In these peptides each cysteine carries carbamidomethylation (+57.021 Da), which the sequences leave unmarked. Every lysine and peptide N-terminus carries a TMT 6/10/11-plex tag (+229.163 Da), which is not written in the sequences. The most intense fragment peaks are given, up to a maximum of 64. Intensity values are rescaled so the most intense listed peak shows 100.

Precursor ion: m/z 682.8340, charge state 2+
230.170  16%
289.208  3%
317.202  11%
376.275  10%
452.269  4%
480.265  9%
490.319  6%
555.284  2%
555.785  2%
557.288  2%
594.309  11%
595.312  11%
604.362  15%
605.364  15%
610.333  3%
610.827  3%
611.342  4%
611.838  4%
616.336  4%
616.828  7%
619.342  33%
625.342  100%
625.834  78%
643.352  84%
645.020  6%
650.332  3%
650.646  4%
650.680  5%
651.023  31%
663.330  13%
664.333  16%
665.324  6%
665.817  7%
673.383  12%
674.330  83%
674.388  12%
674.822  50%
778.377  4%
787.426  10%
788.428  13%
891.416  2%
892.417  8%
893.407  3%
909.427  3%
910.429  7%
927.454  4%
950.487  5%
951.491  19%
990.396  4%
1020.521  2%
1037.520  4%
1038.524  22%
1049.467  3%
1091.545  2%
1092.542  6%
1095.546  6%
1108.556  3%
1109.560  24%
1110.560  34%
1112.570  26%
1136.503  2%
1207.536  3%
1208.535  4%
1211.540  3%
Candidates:
1. SYNS(+79.97)NNK (99%)
Mods: phosphorylation on S4; Formula: C49[13C]8H92N13[15N]2O21P; Monoisotopic mass: 1363.6539 Da; Intensity explained: 14%; Backbone bonds with an ion: 6 of 6; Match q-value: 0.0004
Explained peaks: 230.170: whole tag, 289.208: a(1), 317.202: b(1), 376.275: y(1), 452.269: a(2), 480.265: b(2), 490.319: y(2), 594.309: b(3), 604.362: y(3), 663.330: b(4)-98, 673.383: y(4)-98, 787.426: y(5)-98, 891.416: b(6)-98, 950.487: y(6)-98

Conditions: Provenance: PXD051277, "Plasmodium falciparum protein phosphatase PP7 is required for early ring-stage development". Sample source (organism): Plasmodium falciparum 3D7. Conditions of this sample: strain: 3D7 DiCre PP7-HA:loxP; material: schizonts (saponin-lysed parasite pellet); medium: RPMI 1640 with Albumax II in human erythrocytes; extract: SMOAC phosphopeptide enrichment, basic reversed-phase fractionation; tmt channels: vehicle (DMSO) vs rapamycin-induced PP7 disruption, 5 each; fraction: fraction 4. Protein cleavage by trypsin. Spectra from Orbitrap Eclipse, fragmentation method CID.